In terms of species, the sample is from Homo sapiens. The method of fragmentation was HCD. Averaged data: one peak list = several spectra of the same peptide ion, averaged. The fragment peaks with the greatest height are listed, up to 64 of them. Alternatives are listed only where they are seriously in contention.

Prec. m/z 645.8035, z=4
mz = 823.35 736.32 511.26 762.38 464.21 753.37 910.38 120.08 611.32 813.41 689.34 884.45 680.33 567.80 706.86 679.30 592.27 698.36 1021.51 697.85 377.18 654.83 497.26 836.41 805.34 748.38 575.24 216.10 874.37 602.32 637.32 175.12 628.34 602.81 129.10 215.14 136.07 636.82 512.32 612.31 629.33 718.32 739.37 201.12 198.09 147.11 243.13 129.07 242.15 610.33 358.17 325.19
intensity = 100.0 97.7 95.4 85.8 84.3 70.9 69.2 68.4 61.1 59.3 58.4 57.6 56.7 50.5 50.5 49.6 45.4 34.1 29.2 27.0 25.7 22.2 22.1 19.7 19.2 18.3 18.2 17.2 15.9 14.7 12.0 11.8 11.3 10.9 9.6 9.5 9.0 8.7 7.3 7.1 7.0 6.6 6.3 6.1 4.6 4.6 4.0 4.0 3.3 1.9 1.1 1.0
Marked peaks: 377.18 (y3); 464.21 (y4); 592.27 (y5); 679.30 (y6); 736.32 (y7); 823.35 (y8); 910.38 (y9); 512.32 (b4); 813.41 (b7); 884.45 (b8); 1021.51 (b9); 511.26 (b9++); 567.80 (b10++); 611.32 (b11++); 654.83 (b12++); 762.38 (b14++); 575.24 (y5-NH3); 718.32 (y7-H2O); 805.34 (y8-H2O); 689.34 (b13-H2O++); 753.37 (b14-H2O++); 198.09 (internal SQ-H2O); 201.12 (internal LS); 215.14 (internal LE-CO); 216.10 (internal SQ); 243.13 (internal LE); 120.08 (immonium F)
Best candidate: RLLEGEDAHLSSSQFSSGSQSSRD
Chance of being right: 0.99
PTMs: none
Calculated mass: 2579.1848 Da
Bonds covered: 15 of 23
Order not fixed by the main ion series: R1-E4, G5-D7, S13-Q14, S22-D24